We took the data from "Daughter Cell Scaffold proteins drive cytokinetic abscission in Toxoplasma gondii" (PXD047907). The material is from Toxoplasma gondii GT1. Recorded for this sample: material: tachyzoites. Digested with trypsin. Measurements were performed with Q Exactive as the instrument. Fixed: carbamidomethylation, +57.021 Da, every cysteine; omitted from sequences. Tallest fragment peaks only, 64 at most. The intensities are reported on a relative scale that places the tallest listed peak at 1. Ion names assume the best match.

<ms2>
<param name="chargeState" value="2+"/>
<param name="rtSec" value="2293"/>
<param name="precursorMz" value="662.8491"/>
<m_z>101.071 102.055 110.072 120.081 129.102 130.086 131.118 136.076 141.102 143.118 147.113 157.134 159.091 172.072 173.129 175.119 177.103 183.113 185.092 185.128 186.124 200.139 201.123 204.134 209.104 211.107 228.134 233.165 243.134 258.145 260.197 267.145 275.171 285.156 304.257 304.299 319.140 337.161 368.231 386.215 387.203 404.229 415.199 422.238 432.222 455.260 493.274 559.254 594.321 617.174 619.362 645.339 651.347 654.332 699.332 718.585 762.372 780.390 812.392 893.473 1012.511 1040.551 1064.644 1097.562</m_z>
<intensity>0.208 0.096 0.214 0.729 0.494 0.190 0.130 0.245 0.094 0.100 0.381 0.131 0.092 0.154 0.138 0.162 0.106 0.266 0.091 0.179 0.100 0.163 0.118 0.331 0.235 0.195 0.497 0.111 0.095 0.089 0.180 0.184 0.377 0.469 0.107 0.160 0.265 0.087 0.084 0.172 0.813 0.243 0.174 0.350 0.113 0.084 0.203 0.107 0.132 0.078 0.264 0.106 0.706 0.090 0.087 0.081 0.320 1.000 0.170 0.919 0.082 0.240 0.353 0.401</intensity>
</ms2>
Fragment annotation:
102.055: imm E
120.081: imm F
129.102: y1-H2O
130.086: y1-NH3
147.113: y1
172.072: internal NG
186.124: y2-H2O
200.139: a2
204.134: y2
211.107: b2-NH3
228.134: b2
243.134: internal IE
258.145: y3-NH3
267.145: b3-H2O
275.171: y3
285.156: b3
319.140: internal NGF
404.229: y4-H2O
415.199: b4-NH3
422.238: y4
432.222: b4
493.274: y5
594.321: y6
651.347: y7
654.332: prec-NH3(2+)
762.372: y8-H2O
780.390: y8
893.473: y9
1040.551: y10
1097.562: y11
Possible sequences:
#1 LNGFIEGTAFAGK [confident, 99%]
Modified residues: none | Elemental formula: C61H93N15O18 | Monoisotopic mass: 1323.6823 Da | Mass error: +1.0 ppm | Explained intensity: 63% | Backbone bonds with an ion: 11 of 12 | Protein: Superoxide dismutase (TGGT1_316310, A0A125YQN9) | Stretches of unproven order: L1-N2